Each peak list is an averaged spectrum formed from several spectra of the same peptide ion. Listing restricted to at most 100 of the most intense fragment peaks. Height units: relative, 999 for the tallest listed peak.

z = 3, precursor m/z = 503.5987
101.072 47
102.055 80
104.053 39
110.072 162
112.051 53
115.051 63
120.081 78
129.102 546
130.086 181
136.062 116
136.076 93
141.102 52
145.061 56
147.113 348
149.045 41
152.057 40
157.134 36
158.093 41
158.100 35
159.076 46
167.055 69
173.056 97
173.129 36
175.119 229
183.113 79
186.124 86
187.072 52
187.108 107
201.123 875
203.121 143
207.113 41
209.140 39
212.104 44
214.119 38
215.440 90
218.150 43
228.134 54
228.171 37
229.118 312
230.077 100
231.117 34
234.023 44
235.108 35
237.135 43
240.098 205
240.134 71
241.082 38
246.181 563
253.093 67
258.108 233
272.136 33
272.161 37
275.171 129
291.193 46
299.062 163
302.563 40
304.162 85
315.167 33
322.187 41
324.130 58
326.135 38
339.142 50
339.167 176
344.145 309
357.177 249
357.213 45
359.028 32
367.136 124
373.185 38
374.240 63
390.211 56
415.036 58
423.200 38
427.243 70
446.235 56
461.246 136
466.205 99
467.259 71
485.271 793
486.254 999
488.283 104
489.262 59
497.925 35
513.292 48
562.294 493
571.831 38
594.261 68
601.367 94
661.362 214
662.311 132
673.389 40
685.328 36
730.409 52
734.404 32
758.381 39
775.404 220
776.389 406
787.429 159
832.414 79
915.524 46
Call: (carb)-ADHVQKGEINVGAK, firm, 99%
Formula: C63H105N21O22
Peak identities: 101.072 (imm(Q)), 102.055 (imm(E)), 110.072 (imm(H)), 115.051 (b1), 129.102 (y1-H2O), 130.086 (y1-NH3), 147.113 (y1), 201.123 (y2-NH3), 218.150 (y2), 228.134 (int. VGA), 230.077 (b2), 275.171 (y3), 315.167 (int. KGE), 339.142 (a3), 339.167 (int. EIN-H2O), 357.177 (int. EIN), 357.213 (y4-NH3), 367.136 (b3), 374.240 (y4), 427.243 (y12^3+), 466.205 (b4), 488.283 (y5), 497.925 (prec-NH3^3+), 513.292 (y10-H2O^2+), 571.831 (y11^2+), 594.261 (b5), 601.367 (y6), 730.409 (y7), 787.429 (y8), 915.524 (y9)

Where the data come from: Sample origin: Escherichia coli. Acquired with HCD fragmentation.